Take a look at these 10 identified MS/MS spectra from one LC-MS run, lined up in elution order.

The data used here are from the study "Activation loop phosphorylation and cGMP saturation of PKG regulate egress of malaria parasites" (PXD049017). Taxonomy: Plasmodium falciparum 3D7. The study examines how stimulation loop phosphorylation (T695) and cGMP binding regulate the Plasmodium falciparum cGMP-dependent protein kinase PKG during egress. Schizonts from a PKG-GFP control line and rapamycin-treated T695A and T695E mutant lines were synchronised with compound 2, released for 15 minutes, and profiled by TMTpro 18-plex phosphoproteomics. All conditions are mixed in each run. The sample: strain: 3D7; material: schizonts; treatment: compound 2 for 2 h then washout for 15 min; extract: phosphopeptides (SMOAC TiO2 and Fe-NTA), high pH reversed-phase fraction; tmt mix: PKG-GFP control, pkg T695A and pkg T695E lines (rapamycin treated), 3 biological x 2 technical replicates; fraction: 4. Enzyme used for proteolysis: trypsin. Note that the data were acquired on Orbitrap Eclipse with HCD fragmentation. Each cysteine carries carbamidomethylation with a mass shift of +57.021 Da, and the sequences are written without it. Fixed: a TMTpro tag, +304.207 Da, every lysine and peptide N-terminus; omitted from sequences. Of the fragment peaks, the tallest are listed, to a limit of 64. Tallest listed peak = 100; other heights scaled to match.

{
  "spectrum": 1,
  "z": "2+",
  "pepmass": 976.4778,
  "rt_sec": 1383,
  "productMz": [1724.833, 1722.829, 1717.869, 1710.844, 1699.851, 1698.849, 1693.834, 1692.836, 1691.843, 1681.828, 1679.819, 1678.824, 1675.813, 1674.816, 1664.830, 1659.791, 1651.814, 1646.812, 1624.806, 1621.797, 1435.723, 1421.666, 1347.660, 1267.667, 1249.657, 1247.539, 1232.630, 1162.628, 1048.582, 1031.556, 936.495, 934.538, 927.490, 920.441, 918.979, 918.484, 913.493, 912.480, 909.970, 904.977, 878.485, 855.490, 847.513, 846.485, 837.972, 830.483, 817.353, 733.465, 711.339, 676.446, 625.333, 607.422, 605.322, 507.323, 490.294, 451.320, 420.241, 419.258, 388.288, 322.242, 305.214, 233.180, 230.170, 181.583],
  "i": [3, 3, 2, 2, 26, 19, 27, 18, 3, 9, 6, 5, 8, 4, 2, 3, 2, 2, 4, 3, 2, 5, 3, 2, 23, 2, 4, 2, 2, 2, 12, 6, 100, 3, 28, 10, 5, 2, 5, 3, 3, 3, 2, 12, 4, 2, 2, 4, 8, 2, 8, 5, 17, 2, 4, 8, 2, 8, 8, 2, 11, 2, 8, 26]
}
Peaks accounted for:
y1: 451.320
y2: 607.422
b1: 419.258
b2: 490.294
b3: 605.322
b6: 920.441
y3-98: 676.446
y4-98: 733.465
y5-98: 847.513
y6-98: 934.538
y7-98: 1048.582
y8-98: 1162.628
y9-98: 1249.657
y9-98^2: 625.333
y11-98: 1435.723
precursor-98^2: 927.490
whole tag: 305.214
Candidate peptides:
* NADSNNSNGS(+79.97)RK 99%
Intensity explained: 39%

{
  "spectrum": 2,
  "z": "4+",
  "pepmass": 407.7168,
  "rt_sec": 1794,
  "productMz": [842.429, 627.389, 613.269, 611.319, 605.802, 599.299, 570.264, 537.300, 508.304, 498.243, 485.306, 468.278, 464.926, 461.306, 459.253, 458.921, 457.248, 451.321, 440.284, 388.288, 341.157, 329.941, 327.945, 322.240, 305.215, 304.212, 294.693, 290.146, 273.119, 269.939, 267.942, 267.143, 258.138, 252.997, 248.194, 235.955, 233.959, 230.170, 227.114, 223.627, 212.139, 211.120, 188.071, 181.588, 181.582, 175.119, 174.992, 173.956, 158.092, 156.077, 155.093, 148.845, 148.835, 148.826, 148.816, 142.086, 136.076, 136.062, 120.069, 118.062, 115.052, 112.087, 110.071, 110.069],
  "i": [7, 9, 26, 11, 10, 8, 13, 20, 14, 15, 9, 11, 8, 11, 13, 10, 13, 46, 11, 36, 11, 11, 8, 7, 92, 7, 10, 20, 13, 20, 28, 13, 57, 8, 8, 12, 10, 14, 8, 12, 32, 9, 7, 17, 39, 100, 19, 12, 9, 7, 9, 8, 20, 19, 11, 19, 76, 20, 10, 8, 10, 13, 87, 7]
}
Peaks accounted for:
y1: 175.119
y2: 290.146
y3^2: 223.627
b1: 468.278
b3^2: 508.304
y1-17: 158.092
y2-17: 273.119
y4-98^2: 258.138
a1: 440.284
Imm-R-17: 112.087
Imm-Y: 136.076
whole tag: 305.215
Candidate peptides:
* YKDS(+79.97)RDR 98%
Intensity explained: 35% | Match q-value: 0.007

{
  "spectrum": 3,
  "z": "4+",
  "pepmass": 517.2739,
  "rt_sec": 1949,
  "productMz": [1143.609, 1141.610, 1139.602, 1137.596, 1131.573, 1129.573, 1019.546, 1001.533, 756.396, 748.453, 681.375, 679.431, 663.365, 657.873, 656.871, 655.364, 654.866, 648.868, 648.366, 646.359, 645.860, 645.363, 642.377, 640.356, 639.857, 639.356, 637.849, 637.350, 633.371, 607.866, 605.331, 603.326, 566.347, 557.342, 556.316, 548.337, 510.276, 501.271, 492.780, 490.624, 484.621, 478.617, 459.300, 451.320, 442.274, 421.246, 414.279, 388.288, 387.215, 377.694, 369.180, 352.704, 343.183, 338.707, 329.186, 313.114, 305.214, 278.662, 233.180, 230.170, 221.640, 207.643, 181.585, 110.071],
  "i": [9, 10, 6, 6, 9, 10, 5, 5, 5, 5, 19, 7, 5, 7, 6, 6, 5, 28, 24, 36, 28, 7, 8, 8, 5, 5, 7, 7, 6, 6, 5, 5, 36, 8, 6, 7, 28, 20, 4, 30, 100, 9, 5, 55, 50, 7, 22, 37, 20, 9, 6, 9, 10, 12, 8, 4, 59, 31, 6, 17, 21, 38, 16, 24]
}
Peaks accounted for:
y1: 451.320
y2: 566.347
y3: 681.375
y4^2: 557.342
y5^2: 607.866
b1: 442.274
b1^2: 221.640
b2: 556.316
b2^2: 278.662
b3^2: 343.183
y2-18: 548.337
y3-18: 663.365
y6-98^2: 642.377
b4-98^2: 377.694
a1: 414.279
precursor-98^4: 492.780
Imm-H: 110.071
whole tag: 305.214
Candidate peptides:
* HNES(+79.97)TKDDK 98%
Intensity explained: 37% | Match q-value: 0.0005

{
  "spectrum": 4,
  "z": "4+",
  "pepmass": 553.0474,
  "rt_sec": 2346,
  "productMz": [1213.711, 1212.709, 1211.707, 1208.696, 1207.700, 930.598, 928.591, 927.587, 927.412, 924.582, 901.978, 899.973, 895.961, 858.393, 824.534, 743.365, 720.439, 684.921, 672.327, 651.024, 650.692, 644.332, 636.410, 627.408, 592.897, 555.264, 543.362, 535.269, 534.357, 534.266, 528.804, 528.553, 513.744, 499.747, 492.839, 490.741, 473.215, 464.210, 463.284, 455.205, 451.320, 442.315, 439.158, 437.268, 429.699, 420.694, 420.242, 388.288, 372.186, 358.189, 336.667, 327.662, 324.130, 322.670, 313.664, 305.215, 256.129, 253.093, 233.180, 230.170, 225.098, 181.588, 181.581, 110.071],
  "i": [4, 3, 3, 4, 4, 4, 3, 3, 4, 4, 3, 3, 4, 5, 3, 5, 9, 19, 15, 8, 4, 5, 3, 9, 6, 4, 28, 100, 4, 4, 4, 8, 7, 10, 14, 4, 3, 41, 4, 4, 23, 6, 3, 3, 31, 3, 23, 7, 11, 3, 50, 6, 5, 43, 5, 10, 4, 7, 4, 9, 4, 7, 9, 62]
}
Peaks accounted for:
y1: 451.320
y2^2: 442.315
y3^2: 492.839
y4^2: 543.362
y5^2: 592.897
b1: 420.242
b2: 535.269
b3: 672.327
b3^2: 336.667
b4: 743.365
b4^2: 372.186
b5: 858.393
b5^2: 429.699
y4-18^2: 534.357
y6-98^2: 627.408
y7-98^2: 684.921
y8-98^2: 720.439
b3-18^2: 327.662
b5-18^2: 420.694
b6-98: 927.412
b6-98^2: 464.210
b7-98^2: 513.744
a3: 644.332
precursor-98^4: 528.553
int(DH-28): 225.098
int(DH): 253.093
int(DHA): 324.130
int(DHAD): 439.158
Imm-H: 110.071
whole tag: 305.215
precursor-98^4 M+1: 528.804
Candidate peptides:
* DDHADS(+79.97)VTTKK 99%
Intensity explained: 73% | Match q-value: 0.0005

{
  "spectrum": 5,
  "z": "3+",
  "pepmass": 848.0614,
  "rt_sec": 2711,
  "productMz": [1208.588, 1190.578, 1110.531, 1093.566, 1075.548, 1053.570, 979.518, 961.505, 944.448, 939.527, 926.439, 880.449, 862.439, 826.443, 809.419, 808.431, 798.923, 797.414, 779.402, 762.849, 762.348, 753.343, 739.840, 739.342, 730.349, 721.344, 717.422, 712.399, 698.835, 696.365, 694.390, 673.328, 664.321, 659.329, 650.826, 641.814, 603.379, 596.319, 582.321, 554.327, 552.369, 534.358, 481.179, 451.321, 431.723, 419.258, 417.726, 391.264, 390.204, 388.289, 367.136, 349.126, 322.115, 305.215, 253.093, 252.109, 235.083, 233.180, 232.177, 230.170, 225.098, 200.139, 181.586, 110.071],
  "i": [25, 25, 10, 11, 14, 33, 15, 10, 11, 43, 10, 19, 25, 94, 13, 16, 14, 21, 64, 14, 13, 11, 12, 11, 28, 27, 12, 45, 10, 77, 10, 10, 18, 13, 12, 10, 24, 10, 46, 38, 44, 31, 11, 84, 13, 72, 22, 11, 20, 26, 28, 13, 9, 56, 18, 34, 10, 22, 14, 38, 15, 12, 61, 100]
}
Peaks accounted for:
y1: 451.321
y2: 552.369
y3: 712.399
y4: 826.443
y5: 939.527
y6: 1053.570
b1: 419.258
b2: 582.321
b3: 696.365
y2-18: 534.358
y3-18: 694.390
y4-18: 808.431
y4-17: 809.419
b4-98: 779.402
b5-98: 926.439
b10-98^2: 753.343
a1: 391.264
a2: 554.327
int(DH-28): 225.098
int(HN): 252.109
int(DH): 253.093
int(NDH): 367.136
int(NDHN): 481.179
Imm-H: 110.071
whole tag: 305.215
Candidate peptides:
* NYNT(+79.97)M(+15.99)VNDHNINCTK 99%
Intensity explained: 59% | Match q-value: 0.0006

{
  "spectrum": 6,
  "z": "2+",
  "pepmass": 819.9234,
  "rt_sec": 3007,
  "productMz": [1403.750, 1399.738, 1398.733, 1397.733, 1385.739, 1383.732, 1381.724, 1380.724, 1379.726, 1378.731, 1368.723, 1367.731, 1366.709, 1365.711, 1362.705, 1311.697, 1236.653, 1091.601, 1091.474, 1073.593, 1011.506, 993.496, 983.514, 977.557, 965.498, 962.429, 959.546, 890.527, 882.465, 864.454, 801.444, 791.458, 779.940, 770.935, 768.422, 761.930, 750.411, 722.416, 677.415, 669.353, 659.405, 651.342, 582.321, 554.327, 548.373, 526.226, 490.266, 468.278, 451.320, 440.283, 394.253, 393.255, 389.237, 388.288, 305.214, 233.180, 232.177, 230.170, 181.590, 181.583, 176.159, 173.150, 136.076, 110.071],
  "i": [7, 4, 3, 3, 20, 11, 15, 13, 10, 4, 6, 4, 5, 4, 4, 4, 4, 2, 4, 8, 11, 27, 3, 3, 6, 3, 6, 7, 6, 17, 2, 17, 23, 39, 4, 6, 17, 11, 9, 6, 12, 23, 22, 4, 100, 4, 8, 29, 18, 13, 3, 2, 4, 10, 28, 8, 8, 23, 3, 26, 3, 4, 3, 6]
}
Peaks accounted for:
y1: 451.320
y2: 548.373
y3: 677.415
y4: 791.458
y5: 890.527
b1: 468.278
b2: 582.321
b5: 962.429
b6: 1091.474
y3-18: 659.405
y6-98: 959.546
y7-98: 1073.593
b3-98: 651.342
b4-98: 750.411
b5-98: 864.454
b6-98: 993.496
a1: 440.283
a2: 554.327
precursor-98^2: 770.935
Imm-Y: 136.076
whole tag: 305.214
Candidate peptides:
* YNS(+79.97)VNEPK 99%
Intensity explained: 56% | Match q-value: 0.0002

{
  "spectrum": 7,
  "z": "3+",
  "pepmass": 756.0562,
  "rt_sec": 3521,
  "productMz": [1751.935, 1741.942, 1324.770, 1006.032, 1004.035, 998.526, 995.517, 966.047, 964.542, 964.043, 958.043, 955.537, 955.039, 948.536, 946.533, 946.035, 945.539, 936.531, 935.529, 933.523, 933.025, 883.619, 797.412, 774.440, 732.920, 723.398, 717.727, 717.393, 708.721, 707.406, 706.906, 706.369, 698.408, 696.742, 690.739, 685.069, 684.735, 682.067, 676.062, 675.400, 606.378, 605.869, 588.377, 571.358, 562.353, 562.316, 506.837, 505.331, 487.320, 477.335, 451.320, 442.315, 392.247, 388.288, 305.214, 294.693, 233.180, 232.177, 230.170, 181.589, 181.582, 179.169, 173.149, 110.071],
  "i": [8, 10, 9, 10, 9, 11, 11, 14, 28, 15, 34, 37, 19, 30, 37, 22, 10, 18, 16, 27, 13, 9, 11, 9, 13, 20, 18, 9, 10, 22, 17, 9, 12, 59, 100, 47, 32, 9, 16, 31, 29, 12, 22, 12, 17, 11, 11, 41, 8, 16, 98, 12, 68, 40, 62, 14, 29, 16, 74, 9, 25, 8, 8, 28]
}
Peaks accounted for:
y1: 451.320
y2: 883.619
y2^2: 442.315
y3^2: 506.837
y4^2: 571.358
b1: 392.247
b2: 505.331
b3: 606.378
y4-18^2: 562.353
y5-98^2: 605.869
y6-98: 1324.770
y7-98^2: 698.408
b2-18: 487.320
b4-98: 675.400
a2: 477.335
precursor-98^3: 723.398
whole tag: 305.214
Candidate peptides:
* SITS(+79.97)ANS(+79.97)EEKK 98%
Intensity explained: 31%

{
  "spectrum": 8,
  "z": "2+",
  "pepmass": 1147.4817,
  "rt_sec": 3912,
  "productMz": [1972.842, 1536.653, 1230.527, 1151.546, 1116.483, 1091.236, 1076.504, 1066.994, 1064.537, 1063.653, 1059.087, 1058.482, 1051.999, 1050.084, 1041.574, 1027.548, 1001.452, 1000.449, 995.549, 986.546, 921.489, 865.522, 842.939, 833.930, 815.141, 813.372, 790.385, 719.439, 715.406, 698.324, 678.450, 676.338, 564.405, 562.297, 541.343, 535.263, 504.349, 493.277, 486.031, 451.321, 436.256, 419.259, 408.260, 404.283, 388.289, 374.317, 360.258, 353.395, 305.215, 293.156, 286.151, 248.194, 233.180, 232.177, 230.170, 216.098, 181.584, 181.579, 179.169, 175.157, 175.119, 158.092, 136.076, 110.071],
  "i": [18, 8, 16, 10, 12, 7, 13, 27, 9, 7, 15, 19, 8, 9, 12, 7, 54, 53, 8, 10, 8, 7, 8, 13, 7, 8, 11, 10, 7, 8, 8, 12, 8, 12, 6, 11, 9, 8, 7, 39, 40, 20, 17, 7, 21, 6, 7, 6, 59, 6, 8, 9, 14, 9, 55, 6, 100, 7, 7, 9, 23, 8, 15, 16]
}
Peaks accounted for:
y1: 175.119
b1: 436.256
b2: 493.277
b6: 1001.452
b8: 1230.527
b14: 1972.842
y1-17: 158.092
y4-64: 535.263
y5-64: 698.324
y8-64: 1000.449
b3-98: 562.297
b4-98: 676.338
b5-98: 790.385
a1: 408.260
Imm-Y: 136.076
whole tag: 305.215
Candidate peptides:
* MGS(+79.97)NNINDSTNYYNM(+15.99)R 98%
Intensity explained: 36% | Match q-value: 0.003

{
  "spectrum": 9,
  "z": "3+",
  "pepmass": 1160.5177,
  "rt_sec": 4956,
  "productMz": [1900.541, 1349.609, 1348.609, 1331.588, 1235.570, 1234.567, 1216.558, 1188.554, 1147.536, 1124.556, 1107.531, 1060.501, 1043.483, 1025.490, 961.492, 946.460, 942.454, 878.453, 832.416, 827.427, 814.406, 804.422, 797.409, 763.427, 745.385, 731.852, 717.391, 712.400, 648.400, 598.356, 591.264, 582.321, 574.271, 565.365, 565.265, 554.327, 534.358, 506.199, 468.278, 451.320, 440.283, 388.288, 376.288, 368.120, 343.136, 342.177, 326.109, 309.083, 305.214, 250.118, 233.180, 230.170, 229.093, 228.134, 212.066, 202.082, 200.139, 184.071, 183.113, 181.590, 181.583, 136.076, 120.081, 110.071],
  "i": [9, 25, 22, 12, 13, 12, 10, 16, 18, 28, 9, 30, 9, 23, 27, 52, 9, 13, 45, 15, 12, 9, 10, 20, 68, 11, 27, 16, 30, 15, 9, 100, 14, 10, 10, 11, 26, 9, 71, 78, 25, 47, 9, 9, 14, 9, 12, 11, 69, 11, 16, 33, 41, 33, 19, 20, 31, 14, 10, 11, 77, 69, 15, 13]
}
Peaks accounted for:
y1: 451.320
y2: 598.356
y3: 712.400
y4: 827.427
y5: 942.454
b1: 468.278
b2: 582.321
b3: 745.385
b4: 832.416
b5: 946.460
b6: 1060.501
b7: 1147.536
b8: 1234.567
b9: 1348.609
y2-64: 534.358
y3-64: 648.400
y4-64: 763.427
y5-64: 878.453
y6-98: 1025.490
y7-98: 1188.554
b4-18: 814.406
b6-17: 1043.483
b8-18: 1216.558
b9-17: 1331.588
a1: 440.283
a2: 554.327
a3: 717.391
a4: 804.422
int(SN-18): 184.071
int(NI-28): 200.139
int(SN): 202.082
int(NI): 228.134
int(NN): 229.093
int(NIN): 342.177
int(NNN): 343.136
int(NNNY): 506.199
Imm-Y: 136.076
whole tag: 305.214
b8 M+1: 1235.570
b9 M+1: 1349.609
Candidate peptides:
* YNYSNNSSNININNNYYT(+79.97)DDNM(+15.99)K 98%
Intensity explained: 73%

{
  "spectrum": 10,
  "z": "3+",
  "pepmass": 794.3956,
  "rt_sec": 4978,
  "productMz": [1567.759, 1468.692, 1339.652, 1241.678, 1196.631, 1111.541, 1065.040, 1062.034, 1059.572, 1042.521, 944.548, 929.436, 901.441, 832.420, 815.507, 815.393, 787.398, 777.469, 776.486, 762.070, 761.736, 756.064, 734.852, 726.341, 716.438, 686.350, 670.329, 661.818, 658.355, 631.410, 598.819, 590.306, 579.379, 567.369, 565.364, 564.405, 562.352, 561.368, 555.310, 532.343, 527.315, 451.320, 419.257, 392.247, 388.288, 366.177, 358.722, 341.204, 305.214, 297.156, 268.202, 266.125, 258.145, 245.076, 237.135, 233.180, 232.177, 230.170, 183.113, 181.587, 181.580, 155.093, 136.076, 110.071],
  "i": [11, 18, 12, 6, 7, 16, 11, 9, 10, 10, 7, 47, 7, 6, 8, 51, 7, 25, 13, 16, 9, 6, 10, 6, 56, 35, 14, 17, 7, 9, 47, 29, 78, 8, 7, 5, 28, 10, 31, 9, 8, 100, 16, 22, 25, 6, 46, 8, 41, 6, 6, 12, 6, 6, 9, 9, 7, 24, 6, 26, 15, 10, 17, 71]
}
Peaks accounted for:
y1: 451.320
y2: 579.379
y3: 716.438
y3^2: 358.722
y4: 815.507
y5: 944.548
y6: 1059.572
y8: 1339.652
y8^2: 670.329
b1: 392.247
b2: 555.310
b3: 686.350
b4: 815.393
b5: 929.436
b6: 1042.521
y2-18: 561.368
y2-17: 562.352
y8-98: 1241.678
y8-17^2: 661.818
b7-98: 1111.541
b10-98: 1468.692
b11-98: 1567.759
a2: 527.315
a3: 658.355
a4: 787.398
a5: 901.441
precursor-98^3: 761.736
int(VH): 237.135
int(DE): 245.076
int(HQ): 266.125
int(EVH): 366.177
Imm-H: 110.071
Imm-Y: 136.076
whole tag: 305.214
precursor-98^3 M+1: 762.070
Candidate peptides:
* SYMENIS(+79.97)IDEVHQK 99%
Intensity explained: 70% | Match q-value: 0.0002